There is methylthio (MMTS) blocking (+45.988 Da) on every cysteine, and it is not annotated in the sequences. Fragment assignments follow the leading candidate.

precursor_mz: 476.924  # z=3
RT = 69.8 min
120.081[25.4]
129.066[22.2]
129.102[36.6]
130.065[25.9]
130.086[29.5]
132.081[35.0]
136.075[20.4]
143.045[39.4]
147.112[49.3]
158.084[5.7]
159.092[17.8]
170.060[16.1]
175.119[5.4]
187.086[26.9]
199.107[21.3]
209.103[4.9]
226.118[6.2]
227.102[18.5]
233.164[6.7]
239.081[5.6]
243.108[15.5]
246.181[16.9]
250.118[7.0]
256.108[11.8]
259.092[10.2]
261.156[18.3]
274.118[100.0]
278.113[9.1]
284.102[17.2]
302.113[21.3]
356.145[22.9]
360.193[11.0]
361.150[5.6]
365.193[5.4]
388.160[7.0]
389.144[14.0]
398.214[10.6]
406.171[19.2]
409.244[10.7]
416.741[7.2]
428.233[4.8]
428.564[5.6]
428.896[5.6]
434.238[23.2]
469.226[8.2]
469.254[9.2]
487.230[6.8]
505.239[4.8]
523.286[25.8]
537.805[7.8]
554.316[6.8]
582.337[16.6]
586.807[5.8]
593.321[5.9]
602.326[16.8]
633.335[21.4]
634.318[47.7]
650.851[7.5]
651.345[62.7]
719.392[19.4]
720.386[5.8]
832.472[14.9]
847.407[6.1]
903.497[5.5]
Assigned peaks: 129.066 [b2], 129.102 [y1-H2O], 130.086 [y1-NH3], 147.112 [y1], 226.118 [b3], 261.156 [y2], 356.145 [int. PEE], 398.214 [y3], 416.741 [y7²⁺], 434.238 [y11³⁺], 469.226 [int. PEEI], 469.254 [y4], 537.805 [y9²⁺], 582.337 [y5], 593.321 [y10-H2O²⁺], 602.326 [y10²⁺], 650.851 [y11²⁺], 719.392 [y6], 832.472 [y7]
Peptide call: GAPEEILHLAHNK
P(correct): 99%
Other candidates: -
Calculated mass: 1427.7521 Da; Matched intensity: 30%; Bonds covered: 10 of 12; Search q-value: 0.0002; Neutral mass: 1427.750 Da; Order taken from the database: G1-A2, E5-I6

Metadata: Species: Marchantia polymorpha. Digestion protease: trypsin. Instrument used: Orbitrap Exploris 480. Fragmentation used: HCD.